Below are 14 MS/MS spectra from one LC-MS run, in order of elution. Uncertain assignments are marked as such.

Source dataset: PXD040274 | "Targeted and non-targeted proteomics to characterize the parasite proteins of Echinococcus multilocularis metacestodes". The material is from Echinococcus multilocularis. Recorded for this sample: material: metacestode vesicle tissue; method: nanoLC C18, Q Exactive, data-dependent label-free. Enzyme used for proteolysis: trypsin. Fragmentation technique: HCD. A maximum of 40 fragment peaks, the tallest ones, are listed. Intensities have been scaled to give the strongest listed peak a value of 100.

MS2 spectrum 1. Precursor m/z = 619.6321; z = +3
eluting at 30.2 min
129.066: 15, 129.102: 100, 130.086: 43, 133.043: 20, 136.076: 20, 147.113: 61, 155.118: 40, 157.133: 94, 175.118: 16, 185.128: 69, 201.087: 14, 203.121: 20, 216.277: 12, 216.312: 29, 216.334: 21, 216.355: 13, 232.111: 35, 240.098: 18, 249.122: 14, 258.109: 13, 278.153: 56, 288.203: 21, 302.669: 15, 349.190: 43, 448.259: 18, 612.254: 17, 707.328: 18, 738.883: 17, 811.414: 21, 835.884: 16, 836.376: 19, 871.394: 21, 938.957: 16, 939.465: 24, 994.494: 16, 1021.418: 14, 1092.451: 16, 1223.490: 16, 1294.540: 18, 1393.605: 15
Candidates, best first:
1. LAEQAERYEDMAVAMK picked at isotope +2 | strong
Residues whose order the peaks leave open: E3-Q4, A5-A12
Annotation:
129.102  y_1-H2O+
157.133  a_2+
185.128  b_2+
147.113  y_1+
278.153  y_2+
349.190  y_3+
130.086  y_1-NH3+
871.394  y_15++
136.076  immonium Y
448.259  y_4+
240.098  internal EQ-H2O
707.328  y_12++
835.884  y_14++
201.087  internal AE
258.109  internal EQ

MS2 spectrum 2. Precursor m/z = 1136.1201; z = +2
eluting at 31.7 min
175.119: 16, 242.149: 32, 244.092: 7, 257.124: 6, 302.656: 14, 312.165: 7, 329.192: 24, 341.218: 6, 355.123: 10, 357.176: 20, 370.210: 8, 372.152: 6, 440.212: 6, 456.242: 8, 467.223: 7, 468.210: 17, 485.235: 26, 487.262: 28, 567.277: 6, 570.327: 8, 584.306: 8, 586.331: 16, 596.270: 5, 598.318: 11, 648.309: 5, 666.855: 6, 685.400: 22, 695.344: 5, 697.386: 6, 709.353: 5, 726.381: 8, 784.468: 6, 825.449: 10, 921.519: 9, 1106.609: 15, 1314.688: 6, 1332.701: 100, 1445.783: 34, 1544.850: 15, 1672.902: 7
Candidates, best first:
1. LQQDLQVLPEGQHVVVGTPGR picked at isotope +1 | very strong
Protein: RNA helicase (EmuJ_000150000, A0A087VZF6) | Residues whose order the peaks leave open: L1-Q2, P9-E10, G11-Q12, G17-T18, P19-G20
Annotation:
1332.701  y_13+
1445.783  y_14+
242.149  b_2+
487.262  y_5+
485.235  b_4+
329.192  y_3+
685.400  y_7+
357.176  internal QDL
468.210  b_4-NH3+
175.119  y_1+
586.331  y_6+
1106.609  y_11+
1544.850  y_15+
598.318  b_5+
825.449  b_7+
921.519  y_9+
456.242  internal DLQV
370.210  b_3+
726.381  b_6+
570.327  a_5+
467.223  b_4-H2O+
312.165  y_3-NH3+
1672.902  y_16+
244.092  internal QD
257.124  internal QQ
341.218  internal LQV
784.468  y_8+
1314.688  y_13-H2O+
372.152  internal QQD
666.855  y_13++
648.309  internal PEGQHV
709.353  b_6-NH3+

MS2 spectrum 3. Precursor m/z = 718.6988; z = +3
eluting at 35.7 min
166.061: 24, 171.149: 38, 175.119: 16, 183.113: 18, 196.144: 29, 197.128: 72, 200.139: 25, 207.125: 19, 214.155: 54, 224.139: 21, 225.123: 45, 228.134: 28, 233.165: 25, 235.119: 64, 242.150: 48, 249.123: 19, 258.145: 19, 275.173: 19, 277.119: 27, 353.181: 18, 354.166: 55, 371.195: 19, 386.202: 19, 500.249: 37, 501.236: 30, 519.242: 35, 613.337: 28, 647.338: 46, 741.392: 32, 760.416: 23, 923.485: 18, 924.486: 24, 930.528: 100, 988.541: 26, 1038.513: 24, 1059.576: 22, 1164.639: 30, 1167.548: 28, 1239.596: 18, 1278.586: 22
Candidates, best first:
1. QLEFIQVQEDYIKDEQK picked at isotope +1 | very strong
Protein: 26S proteasome regulatory subunit 6B (EmuJ_000223000, A0A087W186) | Residues whose order the peaks leave open: Q1-L2, F4-Q8, D14-E15, Q16-K17
Annotation:
354.166  b_3-NH3+
214.155  a_2+
242.150  b_2+
647.338  y_5+
225.123  b_2-NH3+
500.249  b_4-H2O+
519.242  y_4+
741.392  b_6-H2O+
501.236  b_4-NH3+
613.337  b_5-H2O+
228.134  internal QV
1167.548  y_9+
277.119  internal EF
200.139  internal QV-CO
924.486  y_7+ isotope
1038.513  y_8+
760.416  y_6+
1278.586  y_10-NH3+
224.139  b_2-H2O+
258.145  y_2-NH3+
249.123  internal EF-CO
371.195  b_3+
386.202  y_3-H2O+
275.173  y_2+
923.485  y_7+
353.181  b_3-H2O+

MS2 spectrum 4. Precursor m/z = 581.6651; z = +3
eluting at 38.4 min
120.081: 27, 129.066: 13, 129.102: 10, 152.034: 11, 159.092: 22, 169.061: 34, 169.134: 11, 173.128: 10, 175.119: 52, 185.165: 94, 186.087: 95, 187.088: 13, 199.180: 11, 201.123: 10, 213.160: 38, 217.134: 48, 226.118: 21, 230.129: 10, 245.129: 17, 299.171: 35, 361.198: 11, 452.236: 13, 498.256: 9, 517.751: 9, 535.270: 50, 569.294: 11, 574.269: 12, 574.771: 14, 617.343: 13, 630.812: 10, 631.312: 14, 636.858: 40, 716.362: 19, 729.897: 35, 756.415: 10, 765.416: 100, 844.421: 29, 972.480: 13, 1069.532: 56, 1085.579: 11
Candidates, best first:
1. VIAWGLSLERPTMIR picked at isotope +1 | strong
Protein: phenylalanine--tRNA ligase (EmuJ_001147900, A0A068YFX1) | Residues whose order the peaks leave open: V1-I2, G5-R10, P11-I14
Annotation:
765.416  y_13++
185.165  a_2+
175.119  y_1+
636.858  y_11++
213.160  b_2+
729.897  y_12++
159.092  immonium W
617.343  y_5+
1085.579  y_9-NH3+
756.415  y_6-NH3+

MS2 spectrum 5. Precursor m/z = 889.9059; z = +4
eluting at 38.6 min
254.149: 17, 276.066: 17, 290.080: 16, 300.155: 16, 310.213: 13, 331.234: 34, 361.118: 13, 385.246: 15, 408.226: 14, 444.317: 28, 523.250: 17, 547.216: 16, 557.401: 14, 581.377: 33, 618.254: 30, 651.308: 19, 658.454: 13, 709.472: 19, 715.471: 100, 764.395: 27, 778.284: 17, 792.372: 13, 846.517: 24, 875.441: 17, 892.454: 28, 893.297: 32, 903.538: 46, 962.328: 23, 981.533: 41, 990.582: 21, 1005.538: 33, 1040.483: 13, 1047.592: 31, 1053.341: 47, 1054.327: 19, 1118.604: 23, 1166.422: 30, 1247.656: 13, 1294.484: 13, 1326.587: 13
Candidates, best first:
1. KEC[Carbamidomethyl]EAC[Carbamidomethyl]DC[Carbamidomethyl]LQGFQ[Deamidated]LC[Carbamidomethyl]HSLGGGTGSGMGTLLIAK | weak
2. KEC[Carbamidomethyl]EAC[Carbamidomethyl]DC[Carbamidomethyl]LQGFQLC[Carbamidomethyl]HSLGGGTGSGMGTLLIAK picked at isotope +1 | weak
Protein: Tubulin beta-3 chain (TUB-3, Q9NFZ5)
Annotation (top candidate):
715.471  y_7+
1053.341  b_8+
903.538  y_9+
331.234  y_3+
1047.592  y_11+
1166.422  b_9+
618.254  b_5+
444.317  y_4+
846.517  y_8+
778.284  b_6+
276.066  internal C[Carbamidomethyl]D
290.080  internal EC[Carbamidomethyl]
547.216  b_4+
385.246  internal GTLL
557.401  y_5+
361.118  internal C[Carbamidomethyl]EA
1294.484  b_10+
658.454  y_6+

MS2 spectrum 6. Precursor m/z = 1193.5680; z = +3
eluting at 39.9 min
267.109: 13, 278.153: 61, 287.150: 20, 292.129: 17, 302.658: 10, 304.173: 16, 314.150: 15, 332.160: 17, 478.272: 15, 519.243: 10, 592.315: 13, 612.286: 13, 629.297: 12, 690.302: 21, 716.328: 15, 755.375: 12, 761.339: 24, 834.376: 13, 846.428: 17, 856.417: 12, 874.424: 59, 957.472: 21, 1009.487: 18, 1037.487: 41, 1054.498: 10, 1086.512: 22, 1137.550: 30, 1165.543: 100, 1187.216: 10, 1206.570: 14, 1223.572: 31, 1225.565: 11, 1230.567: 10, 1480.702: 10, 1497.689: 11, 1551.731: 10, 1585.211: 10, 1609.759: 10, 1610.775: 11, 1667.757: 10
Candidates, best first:
1. FRC[Carbamidomethyl]PEALYQPSFLGLEC[Carbamidomethyl]NGIHETTYNSIMK picked at isotope +3 | strong
Residues whose order the peaks leave open: F1-R2, C3-E5, P10-L13, G14-E16, C17-I20, S27-I28, M29-K30
Annotation:
1165.543  b_9+
278.153  y_2+
874.424  b_7+
1037.487  b_8+
1223.572  y_10+
1137.550  a_9+
761.339  b_6+
1086.512  y_9+
957.472  y_8+
690.302  b_5+
287.150  b_2-NH3+
1009.487  a_8+
292.129  internal YQ
332.160  internal PSF
846.428  a_7+
304.173  b_2+
314.150  internal PSF-H2O
478.272  y_4+
592.315  y_5+
612.286  y_10++
834.376  y_14++
267.109  internal HE
755.375  y_6+
856.417  y_7+
1610.775  b_13+ isotope
1667.757  y_14+
1609.759  b_13+
519.243  b_8++

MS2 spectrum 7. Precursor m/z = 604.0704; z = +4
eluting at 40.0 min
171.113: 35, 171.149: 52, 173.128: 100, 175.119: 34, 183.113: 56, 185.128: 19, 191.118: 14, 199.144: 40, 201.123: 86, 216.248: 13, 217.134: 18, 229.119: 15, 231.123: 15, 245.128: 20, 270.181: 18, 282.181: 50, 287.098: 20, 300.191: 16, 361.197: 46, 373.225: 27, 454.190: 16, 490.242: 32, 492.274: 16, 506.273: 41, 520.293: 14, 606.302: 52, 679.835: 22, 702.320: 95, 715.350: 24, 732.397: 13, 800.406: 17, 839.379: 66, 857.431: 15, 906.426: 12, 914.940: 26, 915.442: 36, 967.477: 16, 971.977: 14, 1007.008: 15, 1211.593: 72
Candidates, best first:
1. VTVVAIDNGLAFPFKHPDEWR picked at isotope +2 | very strong
Protein: Phosphatidylinositol 4-kinase type 2 (EmuJ_000947300, A0A068YHH4) | Residues whose order the peaks leave open: V1-T2, A5-I6, G9-L10, P13-F14, P17-D18
Annotation:
173.128  a_2+
702.320  y_5+
201.123  b_2+
1211.593  y_9+
839.379  y_6+
183.113  b_2-H2O+
606.302  y_9++
171.149  internal VV-CO
282.181  b_3-H2O+
361.197  y_2+
199.144  internal VV
915.442  y_15++ isotope
171.113  internal VA
175.119  y_1+
490.242  y_3+
373.225  internal PFK
914.940  y_15++
715.350  y_11++
679.835  y_10++
287.098  internal DNG
245.128  internal FP
185.128  internal AI
217.134  internal FP-CO
270.181  internal VVA
800.406  y_13++
300.191  b_3+
967.477  y_7+
857.431  y_14++
229.119  internal ID
1007.008  y_17++
520.293  internal FPFK
906.426  y_15-NH3++

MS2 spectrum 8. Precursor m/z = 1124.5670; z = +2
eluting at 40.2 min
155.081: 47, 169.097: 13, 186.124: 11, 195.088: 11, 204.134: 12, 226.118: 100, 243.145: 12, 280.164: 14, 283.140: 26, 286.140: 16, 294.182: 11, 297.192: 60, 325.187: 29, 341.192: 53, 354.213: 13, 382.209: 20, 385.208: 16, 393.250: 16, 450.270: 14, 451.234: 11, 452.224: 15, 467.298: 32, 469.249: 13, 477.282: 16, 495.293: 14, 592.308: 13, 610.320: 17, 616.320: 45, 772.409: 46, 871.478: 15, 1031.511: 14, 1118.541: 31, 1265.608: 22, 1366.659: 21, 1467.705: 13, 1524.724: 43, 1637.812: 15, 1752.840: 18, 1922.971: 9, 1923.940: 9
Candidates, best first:
1. GPAVGIDLGTTFSC[Carbamidomethyl]VGVFQHGK picked at isotope +1 | very strong
Protein: Heat shock 70 kDa protein 4 (EmuJ_001085400, A0A068YEZ5) | Residues whose order the peaks leave open: G1-P2, G16-V17, G21-K22
Annotation:
226.118  b_3+
297.192  a_4+
341.192  y_3+
155.081  b_2+
772.409  y_7+
616.320  y_5+
1524.724  y_14+
467.298  a_6+
1118.541  y_10+
325.187  b_4+
1265.608  y_11+
1366.659  y_12+
382.209  b_5+
1752.840  y_16+
610.320  b_7+
286.140  internal GID
385.208  internal VGID
477.282  b_6-H2O+
1637.812  y_15+
452.224  y_4-NH3+
871.478  y_8+
1031.511  y_9+
495.293  b_6+
354.213  a_5+
592.308  b_7-H2O+
1467.705  y_13+
469.249  y_4+
169.097  internal PA
204.134  y_2+
195.088  internal HG
186.124  y_2-H2O+

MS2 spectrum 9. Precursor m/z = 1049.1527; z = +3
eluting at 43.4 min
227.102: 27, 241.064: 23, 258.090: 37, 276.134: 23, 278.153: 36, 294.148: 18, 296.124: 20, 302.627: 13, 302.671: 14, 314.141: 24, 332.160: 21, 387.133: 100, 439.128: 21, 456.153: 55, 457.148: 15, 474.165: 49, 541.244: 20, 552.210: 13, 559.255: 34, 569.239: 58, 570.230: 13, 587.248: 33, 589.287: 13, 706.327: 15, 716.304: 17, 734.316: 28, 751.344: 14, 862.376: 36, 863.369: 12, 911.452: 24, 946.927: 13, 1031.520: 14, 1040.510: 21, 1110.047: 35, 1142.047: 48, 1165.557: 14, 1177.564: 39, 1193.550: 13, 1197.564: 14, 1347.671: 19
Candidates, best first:
1. C[Carbamidomethyl]PESLFQPSFLGM[Oxidation]ESAGIHESTFNAIMK picked at isotope +1 | strong
Residues whose order the peaks leave open: C1-P2, P8-A16, G17-I18, E20-I26, M27-K28
Annotation:
387.133  b_3+
569.239  b_5-H2O+
456.153  b_4-H2O+
474.165  b_4+
1142.047  y_21++
1177.564  y_10+
258.090  b_2+
278.153  y_2+
862.376  b_7+
1110.047  y_21-CH4SO++
559.255  a_5+
587.248  b_5+
734.316  b_6+
227.102  internal PE
276.134  internal FQ
332.160  internal PSF
1040.510  y_9+
1347.671  y_12+
716.304  b_6-H2O+
706.327  a_6+
1197.564  y_22-NH3++
589.287  y_10++

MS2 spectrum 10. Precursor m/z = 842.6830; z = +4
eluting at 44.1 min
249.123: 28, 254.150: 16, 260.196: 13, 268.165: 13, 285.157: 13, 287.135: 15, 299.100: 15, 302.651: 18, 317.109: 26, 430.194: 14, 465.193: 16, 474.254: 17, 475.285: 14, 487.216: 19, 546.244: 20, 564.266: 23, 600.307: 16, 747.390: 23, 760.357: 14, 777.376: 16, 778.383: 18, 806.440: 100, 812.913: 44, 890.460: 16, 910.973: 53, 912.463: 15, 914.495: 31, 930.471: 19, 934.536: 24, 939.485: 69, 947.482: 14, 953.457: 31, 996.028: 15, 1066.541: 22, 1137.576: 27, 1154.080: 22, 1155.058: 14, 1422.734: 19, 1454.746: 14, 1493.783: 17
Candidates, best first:
1. TFTDVVNIGIGGSDLGPVMATNC[Carbamidomethyl]LKPYATNLK picked at isotope +1 | very strong
Protein: Glucose-6-phosphate isomerase (PGI, A7LKP5) | Residues whose order the peaks leave open: T1-F2, T3-D4, V6-N7, G11-D14, P17-V18, T21-L24, P26-A28, T29-N30, L31-K32
Annotation:
806.440  y_7+
939.485  y_17++
910.973  y_16++
812.913  y_14++
249.123  b_2+
317.109  internal GGSD
934.536  y_8+
747.390  y_13++
564.266  b_5+
1154.080  y_22++
1422.734  y_12+
778.383  b_7+ isotope
1493.783  y_13+
777.376  b_7+
465.193  b_4+
254.150  internal GPV
890.460  b_8+
996.028  y_18++
287.135  internal ATN
760.357  b_7-NH3+
947.482  b_9+
475.285  y_4+
260.196  y_2+
268.165  internal LGP
285.157  internal NIG

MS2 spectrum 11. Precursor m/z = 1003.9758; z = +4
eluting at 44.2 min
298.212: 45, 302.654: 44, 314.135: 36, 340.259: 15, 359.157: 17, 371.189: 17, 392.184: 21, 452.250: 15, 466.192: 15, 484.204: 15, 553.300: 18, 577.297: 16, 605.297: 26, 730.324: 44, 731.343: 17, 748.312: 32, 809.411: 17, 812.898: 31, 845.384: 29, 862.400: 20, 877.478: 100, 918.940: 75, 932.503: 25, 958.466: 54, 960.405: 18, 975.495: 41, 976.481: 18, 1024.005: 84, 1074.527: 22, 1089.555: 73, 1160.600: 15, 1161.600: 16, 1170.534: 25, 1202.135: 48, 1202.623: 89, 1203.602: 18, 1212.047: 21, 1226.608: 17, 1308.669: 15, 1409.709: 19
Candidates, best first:
1. ALLMDNFGLPESSTLDC[Carbamidomethyl]TPLPDFGGHHPDPNLTYAAK picked at isotope +1 | moderate
2. ALLMDN[Deamidated]FGLPESSTLDC[Carbamidomethyl]TPLPDFGGHHPDPNLTYAAK | very weak
Protein: phosphoglucomutase (alpha-D-glucose-1,6-bisphosphate-dependent) (EmuJ_000943900, A0A068YB15)
Annotation (top candidate):
877.478  y_8+
1024.005  y_19++
918.940  y_17++
1089.555  y_10+
958.466  b_9-NH3+
298.212  b_3+
975.495  b_9+
314.135  internal PES
812.898  y_15++
845.384  b_8-NH3+
605.297  y_11-NH3++
1074.527  y_20++
1212.047  y_22++
553.300  y_5+
1226.608  y_11+
452.250  y_4+

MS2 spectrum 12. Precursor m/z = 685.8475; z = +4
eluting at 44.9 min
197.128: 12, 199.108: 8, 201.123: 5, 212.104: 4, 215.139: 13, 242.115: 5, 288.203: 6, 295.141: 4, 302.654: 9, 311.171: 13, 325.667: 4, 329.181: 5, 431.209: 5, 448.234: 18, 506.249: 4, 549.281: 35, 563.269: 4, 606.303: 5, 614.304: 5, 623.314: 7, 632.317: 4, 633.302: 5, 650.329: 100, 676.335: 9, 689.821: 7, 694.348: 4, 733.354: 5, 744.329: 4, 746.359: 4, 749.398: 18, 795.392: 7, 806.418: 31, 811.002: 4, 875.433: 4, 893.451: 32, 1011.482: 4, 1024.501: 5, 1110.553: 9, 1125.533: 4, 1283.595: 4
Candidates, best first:
1. LTNPTYGDLNHLVSATM[Oxidation]SGVTTC[Carbamidomethyl]LR picked at isotope +3 | strong
Residues whose order the peaks leave open: L1-T2, P4-Y6, G7-M17, L24-R25
Annotation:
650.329  y_5+
549.281  y_4+
893.451  y_8+
806.418  y_7+
448.234  y_3+
749.398  y_6+
215.139  b_2+
311.171  b_3-H2O+
197.128  b_2-H2O+
199.108  internal PT
288.203  y_2+
201.123  internal VT
329.181  b_3+
431.209  y_3-NH3+
1024.501  y_19++
633.302  y_5-NH3+
632.317  y_5-H2O+
212.104  internal NP
325.667  y_5++

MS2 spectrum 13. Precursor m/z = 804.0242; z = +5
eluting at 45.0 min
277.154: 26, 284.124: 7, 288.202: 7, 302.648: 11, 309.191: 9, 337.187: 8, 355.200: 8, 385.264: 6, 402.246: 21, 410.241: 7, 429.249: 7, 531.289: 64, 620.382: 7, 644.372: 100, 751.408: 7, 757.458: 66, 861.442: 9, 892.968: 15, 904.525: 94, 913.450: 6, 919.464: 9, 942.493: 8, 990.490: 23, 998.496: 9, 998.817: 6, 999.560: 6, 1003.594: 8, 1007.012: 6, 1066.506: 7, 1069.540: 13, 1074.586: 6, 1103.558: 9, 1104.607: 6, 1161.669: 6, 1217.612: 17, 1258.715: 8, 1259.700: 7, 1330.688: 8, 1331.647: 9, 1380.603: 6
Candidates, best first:
1. ELGKPITFLKDC[Carbamidomethyl]VGPEVEAAC[Carbamidomethyl]KDPTPGTVFLLENLR picked at isotope +2 | strong
Protein: Phosphoglycerate kinase (EmuJ_001043100, A0A068YDR2) | Residues whose order the peaks leave open: E1-V13, G14-E16, E18-T25, G27-T28, L35-R36
Annotation:
644.372  y_5+
904.525  y_7+
757.458  y_6+
531.289  y_4+
402.246  y_3+
892.968  b_16++
1069.540  b_20-NH3++
919.464  b_25+++
1003.594  y_8+
355.200  internal PGTV
1258.715  y_11+
942.493  b_17++
751.408  b_13++
620.382  b_6-H2O+
410.241  b_4-H2O+
284.124  internal GPE
288.202  y_2+
1161.669  y_10+

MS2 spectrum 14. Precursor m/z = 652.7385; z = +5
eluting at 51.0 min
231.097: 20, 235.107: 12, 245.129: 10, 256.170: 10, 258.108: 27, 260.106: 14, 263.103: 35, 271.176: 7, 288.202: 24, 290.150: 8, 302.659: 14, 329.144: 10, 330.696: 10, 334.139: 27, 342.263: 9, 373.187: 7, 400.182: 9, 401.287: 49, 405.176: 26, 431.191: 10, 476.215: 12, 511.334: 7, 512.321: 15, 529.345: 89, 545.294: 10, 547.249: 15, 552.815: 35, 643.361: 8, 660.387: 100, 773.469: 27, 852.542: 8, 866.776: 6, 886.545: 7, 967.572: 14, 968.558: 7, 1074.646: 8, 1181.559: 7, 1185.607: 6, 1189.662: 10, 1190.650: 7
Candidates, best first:
1. AAFDAAITEVDSIKDETYKDSTLIMQLLR picked at isotope +2 | strong
Residues whose order the peaks leave open: A1-F3, I7-K19, S21-T22, L28-R29
Annotation:
660.387  y_5+
529.345  y_4+
401.287  y_3+
263.103  internal FD
334.139  internal AFD
258.108  internal DAA
773.469  y_6+
405.176  b_4+
288.202  y_2+
231.097  internal TE
547.249  b_6+
512.321  y_4-NH3+
260.106  internal MQ
476.215  b_5+
235.107  internal FD-CO
330.696  y_5++
1189.662  y_10+
1074.646  y_9+
643.361  y_5-NH3+
290.150  b_3+
271.176  y_2-NH3+
511.334  y_4-H2O+
886.545  y_7+